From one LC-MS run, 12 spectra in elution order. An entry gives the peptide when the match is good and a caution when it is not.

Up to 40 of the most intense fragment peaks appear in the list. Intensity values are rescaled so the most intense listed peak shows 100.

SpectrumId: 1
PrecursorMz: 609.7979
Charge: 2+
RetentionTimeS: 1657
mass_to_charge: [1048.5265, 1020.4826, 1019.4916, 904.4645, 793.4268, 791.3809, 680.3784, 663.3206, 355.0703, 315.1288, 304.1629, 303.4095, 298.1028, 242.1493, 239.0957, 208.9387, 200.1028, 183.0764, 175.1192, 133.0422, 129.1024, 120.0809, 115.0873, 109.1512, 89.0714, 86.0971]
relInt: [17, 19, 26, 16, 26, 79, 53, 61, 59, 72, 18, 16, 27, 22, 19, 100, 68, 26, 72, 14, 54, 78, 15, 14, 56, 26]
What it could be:
- AQDIQCGLQSR (confidence 99%)
Peak labels:
imm. L/I: 86.0971
y(1): 175.1192
b(2)-NH3: 183.0764
b(2): 200.1028
internal IQ: 242.1493
b(3)-NH3: 298.1028
b(3): 315.1288
y(6): 663.3206
y(7): 791.3809
y(8): 904.4645
y(9): 1019.4916

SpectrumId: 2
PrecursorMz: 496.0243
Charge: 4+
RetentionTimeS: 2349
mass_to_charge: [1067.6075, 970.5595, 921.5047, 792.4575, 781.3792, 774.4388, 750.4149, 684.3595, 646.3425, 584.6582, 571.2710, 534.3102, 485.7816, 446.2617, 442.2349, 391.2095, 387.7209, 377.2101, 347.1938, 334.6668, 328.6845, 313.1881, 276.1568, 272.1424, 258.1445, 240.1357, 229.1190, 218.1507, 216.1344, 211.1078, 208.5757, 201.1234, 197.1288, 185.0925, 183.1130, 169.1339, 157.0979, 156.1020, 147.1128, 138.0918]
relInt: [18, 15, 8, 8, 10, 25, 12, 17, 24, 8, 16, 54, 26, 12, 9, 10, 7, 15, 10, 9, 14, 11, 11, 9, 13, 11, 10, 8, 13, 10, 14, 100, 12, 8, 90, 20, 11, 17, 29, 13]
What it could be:
- EVPSKEELPPVKAEVAEK at M+2 (confidence 99%)
Peak labels:
y(1): 147.1128
internal PS-CO: 157.0979
internal VP-CO: 169.1339
internal PS: 185.0925
internal VP: 197.1288
a(2): 201.1234
b(2)-H2O: 211.1078
internal SK: 216.1344
b(2): 229.1190
y(2)-H2O: 258.1445
y(2): 276.1568
internal PSK: 313.1881
y(3): 347.1938
y(7)++: 387.7209
y(4): 446.2617
y(9)++: 485.7816
y(10)++: 534.3102
internal PSKEE: 571.2710
y(6): 646.3425
internal PSKEEL: 684.3595
y(7): 774.4388
b(7)-H2O: 781.3792
y(9): 970.5595
y(10): 1067.6075

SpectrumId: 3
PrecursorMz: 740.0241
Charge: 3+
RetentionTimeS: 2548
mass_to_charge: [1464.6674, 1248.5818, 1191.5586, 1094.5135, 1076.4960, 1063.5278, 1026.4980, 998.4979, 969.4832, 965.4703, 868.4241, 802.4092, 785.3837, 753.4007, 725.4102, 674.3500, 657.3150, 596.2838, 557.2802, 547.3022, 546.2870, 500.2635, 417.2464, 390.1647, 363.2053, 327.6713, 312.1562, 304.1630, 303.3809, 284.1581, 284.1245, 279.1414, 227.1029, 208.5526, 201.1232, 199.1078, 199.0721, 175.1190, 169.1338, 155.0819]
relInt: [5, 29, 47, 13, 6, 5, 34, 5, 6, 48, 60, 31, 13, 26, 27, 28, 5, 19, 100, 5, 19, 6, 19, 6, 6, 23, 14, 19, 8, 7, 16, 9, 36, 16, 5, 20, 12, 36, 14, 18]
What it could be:
- RQASGGPVDTGPEYQQELER at M+1 (confidence 99%)
Peak labels:
internal GP: 155.0819
y(1): 175.1190
internal PE-CO: 199.1078
internal PE: 227.1029
b(6)++: 279.1414
internal GPE: 284.1245
y(2): 304.1630
internal PVD: 312.1562
b(7)++: 327.6713
internal PEY: 390.1647
y(3): 417.2464
b(5): 500.2635
y(4): 546.2870
b(6): 557.2802
y(9)++: 596.2838
y(5)-NH3: 657.3150
y(5): 674.3500
a(8): 725.4102
b(8): 753.4007
y(6)-NH3: 785.3837
y(6): 802.4092
b(9): 868.4241
y(7): 965.4703
b(10): 969.4832
a(11): 998.4979
b(11): 1026.4980
y(8)-H2O: 1076.4960
y(8): 1094.5135
y(9): 1191.5586
y(10): 1248.5818
y(12): 1464.6674

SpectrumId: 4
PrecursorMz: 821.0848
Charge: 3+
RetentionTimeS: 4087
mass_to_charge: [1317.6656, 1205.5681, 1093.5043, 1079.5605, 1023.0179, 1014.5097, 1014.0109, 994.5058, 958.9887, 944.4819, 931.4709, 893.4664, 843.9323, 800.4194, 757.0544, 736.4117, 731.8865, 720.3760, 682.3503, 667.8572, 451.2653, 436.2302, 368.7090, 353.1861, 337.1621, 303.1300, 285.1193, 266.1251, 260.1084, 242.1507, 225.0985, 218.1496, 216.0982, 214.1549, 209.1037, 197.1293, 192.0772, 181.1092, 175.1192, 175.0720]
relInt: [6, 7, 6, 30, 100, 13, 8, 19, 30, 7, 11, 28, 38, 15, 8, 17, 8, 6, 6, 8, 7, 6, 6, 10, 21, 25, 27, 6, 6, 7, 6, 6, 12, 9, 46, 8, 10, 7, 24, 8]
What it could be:
- SSQIGAMVSHQSSVIPDREYLR at M+1 (confidence 99%)
Peak labels:
b(2): 175.0720
y(1): 175.1192
internal QI-CO: 214.1549
internal SQ: 216.0982
internal SH: 225.0985
internal QI: 242.1507
internal GAM: 260.1084
internal HQ: 266.1251
b(3)-H2O: 285.1193
b(3): 303.1300
y(5)++: 368.7090
y(3): 451.2653
y(11)++: 667.8572
y(12)++: 731.8865
y(5): 736.4117
y(13)++: 800.4194
y(14)++: 843.9323
y(15)++: 893.4664
y(7)-NH3: 931.4709
y(16)++: 958.9887
y(17)++: 994.5058
y(18)-H2O++: 1014.0109
y(18)-NH3++: 1014.5097
y(18)++: 1023.0179
y(19)++: 1079.5605

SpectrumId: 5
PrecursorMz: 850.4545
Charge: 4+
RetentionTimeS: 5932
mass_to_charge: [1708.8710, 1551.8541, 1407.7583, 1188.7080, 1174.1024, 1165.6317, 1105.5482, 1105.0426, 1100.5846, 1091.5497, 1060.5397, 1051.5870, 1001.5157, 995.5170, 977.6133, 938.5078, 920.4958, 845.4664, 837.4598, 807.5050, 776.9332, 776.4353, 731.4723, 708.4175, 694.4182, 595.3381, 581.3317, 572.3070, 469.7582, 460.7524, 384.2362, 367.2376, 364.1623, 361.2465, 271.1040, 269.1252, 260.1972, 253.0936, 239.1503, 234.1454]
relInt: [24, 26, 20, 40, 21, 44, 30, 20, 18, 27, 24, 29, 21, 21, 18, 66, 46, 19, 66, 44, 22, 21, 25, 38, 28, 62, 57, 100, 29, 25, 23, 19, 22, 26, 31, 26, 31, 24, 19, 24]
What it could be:
- VRQPNLETINLEWDHPEHPNGILIGYTLK at M+2 (confidence 99%)
Peak labels:
b(2)-NH3: 239.1503
internal DH: 253.0936
y(2): 260.1972
internal PNG: 269.1252
y(3): 361.2465
internal HPE: 364.1623
b(3): 384.2362
b(8)-H2O++: 460.7524
b(8)++: 469.7582
y(5): 581.3317
b(5): 595.3381
y(6): 694.4182
b(6): 708.4175
y(14)++: 776.4353
y(14)++ 13C: 776.9332
y(7): 807.5050
b(7): 837.4598
b(8)-H2O: 920.4958
b(8): 938.5078
y(9): 977.6133
y(17)++: 995.5170
b(9): 1051.5870
b(18)++: 1105.0426
b(18)++ 13C: 1105.5482
b(10): 1165.6317
y(11): 1188.7080
b(12): 1407.7583
y(14): 1551.8541
b(14): 1708.8710

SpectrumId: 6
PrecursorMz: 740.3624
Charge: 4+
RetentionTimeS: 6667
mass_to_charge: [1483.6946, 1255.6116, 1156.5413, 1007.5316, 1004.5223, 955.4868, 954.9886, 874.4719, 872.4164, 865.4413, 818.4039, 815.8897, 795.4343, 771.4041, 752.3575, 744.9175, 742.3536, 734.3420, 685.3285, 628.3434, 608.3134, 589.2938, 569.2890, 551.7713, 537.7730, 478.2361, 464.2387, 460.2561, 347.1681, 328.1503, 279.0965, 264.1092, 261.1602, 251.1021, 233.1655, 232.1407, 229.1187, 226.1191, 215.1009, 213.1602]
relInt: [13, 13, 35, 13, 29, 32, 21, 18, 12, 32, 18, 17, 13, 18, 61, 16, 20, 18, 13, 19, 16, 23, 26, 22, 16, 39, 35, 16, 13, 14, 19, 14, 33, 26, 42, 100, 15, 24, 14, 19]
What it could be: unknown

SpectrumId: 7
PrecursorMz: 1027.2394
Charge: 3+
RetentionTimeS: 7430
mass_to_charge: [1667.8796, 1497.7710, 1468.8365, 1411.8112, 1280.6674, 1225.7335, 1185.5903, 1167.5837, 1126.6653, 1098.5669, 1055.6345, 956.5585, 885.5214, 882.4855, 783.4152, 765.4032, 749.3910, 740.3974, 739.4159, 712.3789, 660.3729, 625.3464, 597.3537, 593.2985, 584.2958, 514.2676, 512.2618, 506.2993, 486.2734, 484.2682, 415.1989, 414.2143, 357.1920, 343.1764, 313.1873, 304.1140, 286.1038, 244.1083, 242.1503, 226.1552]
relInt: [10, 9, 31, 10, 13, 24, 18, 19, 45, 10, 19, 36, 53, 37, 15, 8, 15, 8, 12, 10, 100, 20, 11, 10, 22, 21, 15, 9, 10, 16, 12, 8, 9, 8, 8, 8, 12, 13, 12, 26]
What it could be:
- LFNHLSAVSESIQALGWVAVAPKPGPYVK at M+1 (confidence 99%)
Peak labels:
internal PK: 226.1552
internal IQ: 242.1503
internal GW: 244.1083
internal SES-H2O: 286.1038
internal SES: 304.1140
internal IQA: 313.1873
internal GWV: 343.1764
b(3)-H2O: 357.1920
internal GWVA: 414.2143
internal PGPY: 415.1989
a(4): 484.2682
y(4): 506.2993
b(4): 512.2618
internal PGPYV: 514.2676
b(11)-H2O++: 584.2958
b(11)++: 593.2985
a(5): 597.3537
b(5): 625.3464
y(6): 660.3729
b(6): 712.3789
b(14)++: 749.3910
b(7)-H2O: 765.4032
b(7): 783.4152
b(8): 882.4855
y(8): 885.5214
y(9): 956.5585
y(10): 1055.6345
b(10): 1098.5669
y(11): 1126.6653
b(11)-H2O: 1167.5837
b(11): 1185.5903
y(12): 1225.7335
b(12)-H2O: 1280.6674
y(13): 1411.8112
y(14): 1468.8365
b(14): 1497.7710
b(16): 1667.8796

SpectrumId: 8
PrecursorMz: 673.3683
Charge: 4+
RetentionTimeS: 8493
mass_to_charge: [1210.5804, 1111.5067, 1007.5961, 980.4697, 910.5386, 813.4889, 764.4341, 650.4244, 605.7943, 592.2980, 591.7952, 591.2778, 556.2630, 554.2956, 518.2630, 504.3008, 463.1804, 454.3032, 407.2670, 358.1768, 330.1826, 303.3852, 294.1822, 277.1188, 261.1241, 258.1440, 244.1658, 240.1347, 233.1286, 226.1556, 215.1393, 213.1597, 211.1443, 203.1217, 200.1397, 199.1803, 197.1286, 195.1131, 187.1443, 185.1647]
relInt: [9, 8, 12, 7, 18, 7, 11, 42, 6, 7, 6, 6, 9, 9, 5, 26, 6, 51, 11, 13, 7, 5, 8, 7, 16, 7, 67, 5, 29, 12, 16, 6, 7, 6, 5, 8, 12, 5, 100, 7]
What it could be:
- TIPYSDKLFEMVLGSPPYPVPLPK at M+2 (confidence 90%)
Peak labels:
internal VL-CO: 185.1647
a(2): 187.1443
internal PP: 195.1131
b(2)-H2O: 197.1286
internal IP: 211.1443
internal VL: 213.1597
b(2): 215.1393
y(2)-H2O: 226.1556
internal PY-CO: 233.1286
internal LGS-H2O: 240.1347
y(2): 244.1658
internal LGS: 258.1440
internal PY: 261.1241
internal FE: 277.1188
b(3)-H2O: 294.1822
internal PPY: 358.1768
internal PVPL: 407.2670
y(4): 454.3032
internal PYSD: 463.1804
y(9)++: 504.3008
internal PPYPV: 554.2956
internal PYSDK: 591.2778
y(6): 650.4244
y(7): 813.4889
y(8): 910.5386
y(9): 1007.5961

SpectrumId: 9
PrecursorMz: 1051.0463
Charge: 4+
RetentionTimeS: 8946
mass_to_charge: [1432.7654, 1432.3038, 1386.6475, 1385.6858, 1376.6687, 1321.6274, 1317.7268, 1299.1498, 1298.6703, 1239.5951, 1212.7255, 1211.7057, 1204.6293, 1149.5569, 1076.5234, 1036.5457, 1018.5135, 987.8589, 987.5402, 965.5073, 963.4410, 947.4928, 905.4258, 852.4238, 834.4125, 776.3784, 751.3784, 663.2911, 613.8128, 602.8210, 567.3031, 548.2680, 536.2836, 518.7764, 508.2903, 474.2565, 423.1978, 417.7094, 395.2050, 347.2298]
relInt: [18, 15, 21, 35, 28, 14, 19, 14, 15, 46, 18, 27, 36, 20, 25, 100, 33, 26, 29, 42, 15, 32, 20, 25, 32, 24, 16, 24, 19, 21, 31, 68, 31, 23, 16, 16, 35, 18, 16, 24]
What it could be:
- AVDHINTTIAPALISSGLSVVEQEKLDHLMLELDGTENK (confidence 40%)
- something unlisted (confidence 60%)
Peak labels:
a(4): 395.2050
b(8)-H2O++: 417.7094
b(4): 423.1978
b(9)-H2O++: 474.2565
a(5): 508.2903
b(10)++: 518.7764
b(5): 536.2836
y(5): 548.2680
b(11)++: 567.3031
b(12)++: 602.8210
y(6): 663.2911
b(7): 751.3784
y(7): 776.3784
b(8)-H2O: 834.4125
b(8): 852.4238
y(8): 905.4258
b(9)-H2O: 947.4928
b(9): 965.5073
y(9): 1018.5135
b(10): 1036.5457
y(10): 1149.5569
b(12): 1204.6293
y(23)++: 1299.1498
b(13): 1317.7268

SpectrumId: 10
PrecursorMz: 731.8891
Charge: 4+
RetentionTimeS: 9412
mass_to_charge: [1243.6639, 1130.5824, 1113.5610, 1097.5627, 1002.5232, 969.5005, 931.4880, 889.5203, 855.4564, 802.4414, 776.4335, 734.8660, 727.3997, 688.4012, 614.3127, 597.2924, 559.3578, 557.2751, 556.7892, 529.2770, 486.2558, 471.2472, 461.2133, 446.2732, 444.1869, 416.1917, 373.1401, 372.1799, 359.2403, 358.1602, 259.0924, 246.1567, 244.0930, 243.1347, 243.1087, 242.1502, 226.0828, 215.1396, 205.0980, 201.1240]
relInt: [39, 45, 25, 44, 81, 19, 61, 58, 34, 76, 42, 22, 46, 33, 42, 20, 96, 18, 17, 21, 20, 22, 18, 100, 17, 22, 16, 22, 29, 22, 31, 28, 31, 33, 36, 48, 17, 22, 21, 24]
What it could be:
- KLEDQLQGGQLEEVILQAENELSLAR at M+1 (confidence 99%)
Peak labels:
internal LS: 201.1240
internal LE-CO: 215.1396
internal QL: 242.1502
internal QGG: 243.1087
internal LE: 243.1347
internal DQ: 244.0930
y(2): 246.1567
internal EE: 259.0924
internal LED: 358.1602
y(3): 359.2403
internal LEE: 372.1799
y(4): 446.2732
internal LEEV: 471.2472
b(4): 486.2558
y(10)-H2O++: 556.7892
y(10)-NH3++: 557.2751
y(5): 559.3578
b(5)-NH3: 597.2924
b(5): 614.3127
y(6): 688.4012
b(6): 727.3997
b(13)++: 734.8660
y(7): 802.4414
b(7): 855.4564
y(8): 931.4880
b(9): 969.5005
y(9): 1002.5232
b(10): 1097.5627
y(10)-NH3: 1113.5610
y(10): 1130.5824
y(11): 1243.6639

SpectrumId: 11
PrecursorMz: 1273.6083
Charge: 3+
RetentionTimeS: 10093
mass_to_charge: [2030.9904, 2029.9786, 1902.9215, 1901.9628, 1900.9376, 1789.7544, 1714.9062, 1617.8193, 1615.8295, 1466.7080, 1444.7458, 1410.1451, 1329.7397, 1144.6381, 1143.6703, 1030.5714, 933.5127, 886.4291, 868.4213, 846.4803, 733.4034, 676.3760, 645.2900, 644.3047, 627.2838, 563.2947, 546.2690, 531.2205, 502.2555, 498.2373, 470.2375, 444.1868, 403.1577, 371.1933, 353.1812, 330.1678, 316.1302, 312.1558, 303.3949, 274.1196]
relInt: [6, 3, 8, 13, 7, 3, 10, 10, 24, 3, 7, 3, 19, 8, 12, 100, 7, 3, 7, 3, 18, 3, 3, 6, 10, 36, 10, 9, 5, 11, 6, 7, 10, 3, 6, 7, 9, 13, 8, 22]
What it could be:
- EISWEQILAYGDMN(+0.98)HEWVGNDWLPSLGLPQYR at M+1 (confidence 80%)
- EISWEQILAYGDMNHEWVGNDWLPSLGLPQYR at M+2 (confidence 5%)
- something unlisted (confidence 15%)
Either deamidation, or the instrument picked a heavier isotope.
Peak labels for the first candidate:
internal SW: 274.1196
b(3)-H2O: 312.1558
internal WE: 316.1302
b(3): 330.1678
internal EQI-H2O: 353.1812
internal EQI: 371.1933
internal WEQ: 444.1868
b(4)-H2O: 498.2373
internal SWEQ: 531.2205
y(4)-NH3: 546.2690
y(4): 563.2947
b(5)-H2O: 627.2838
b(5): 645.2900
y(5): 676.3760
y(6): 733.4034
y(7): 846.4803
b(7)-H2O: 868.4213
b(7): 886.4291
y(8): 933.5127
y(9): 1030.5714
y(10): 1143.6703
y(11): 1329.7397
y(24)++: 1410.1451
y(12): 1444.7458
y(25)++: 1466.7080
y(14): 1615.8295
y(15): 1714.9062
y(16): 1900.9376
y(17): 2029.9786
y(17) 13C: 2030.9904

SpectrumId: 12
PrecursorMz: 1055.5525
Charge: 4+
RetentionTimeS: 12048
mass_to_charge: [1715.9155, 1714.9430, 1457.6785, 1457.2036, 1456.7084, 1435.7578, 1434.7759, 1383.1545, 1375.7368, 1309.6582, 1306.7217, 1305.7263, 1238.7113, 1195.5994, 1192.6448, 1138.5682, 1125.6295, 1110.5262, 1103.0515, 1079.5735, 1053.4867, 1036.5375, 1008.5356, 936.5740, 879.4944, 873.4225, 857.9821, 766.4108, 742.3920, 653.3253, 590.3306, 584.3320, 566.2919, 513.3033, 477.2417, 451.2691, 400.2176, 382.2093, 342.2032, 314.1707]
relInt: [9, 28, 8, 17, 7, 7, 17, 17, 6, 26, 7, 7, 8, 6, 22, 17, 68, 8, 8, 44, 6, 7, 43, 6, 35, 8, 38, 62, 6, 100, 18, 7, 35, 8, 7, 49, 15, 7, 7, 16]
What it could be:
- ALSQLAEVEEKIEQLHQEQANNDFFLLAELLSDYIR at M+2 (confidence 30%)
- ALSQLAEVEEKIEQ(+0.98)LHQEQANNDFFLLAELLSDYIR at M+1 (confidence 20%)
- ALSQLAEVEEKIEQLHQ(+0.98)EQANNDFFLLAELLSDYIR at M+1 (confidence 20%)
- ALSQLAEVEEKIEQLHQEQ(+0.98)ANNDFFLLAELLSDYIR at M+1 (confidence 15%)
- something unlisted (confidence 15%)
Either deamidation, or the instrument picked a heavier isotope.
Peak labels for the first candidate:
internal LAE: 314.1707
b(4)-H2O: 382.2093
b(4): 400.2176
y(3): 451.2691
b(5): 513.3033
y(4): 566.2919
b(6): 584.3320
y(5): 653.3253
y(6): 766.4108
b(23)+++: 873.4225
y(7): 879.4944
y(8): 1008.5356
y(9): 1079.5735
y(10): 1192.6448
y(11): 1305.7263
y(11) 13C: 1306.7217
b(23)++: 1309.6582
b(24)++: 1383.1545
y(12)-H2O: 1434.7759
y(12)-NH3: 1435.7578
b(25)++: 1456.7084
b(25)++ 13C: 1457.2036

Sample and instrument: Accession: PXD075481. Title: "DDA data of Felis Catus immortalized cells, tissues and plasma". The sample originates from Felis catus. The sample: material: brain tissue; health: healthy. The peptides result from digestion with trypsin. Measured on Q Exactive HF (HCD).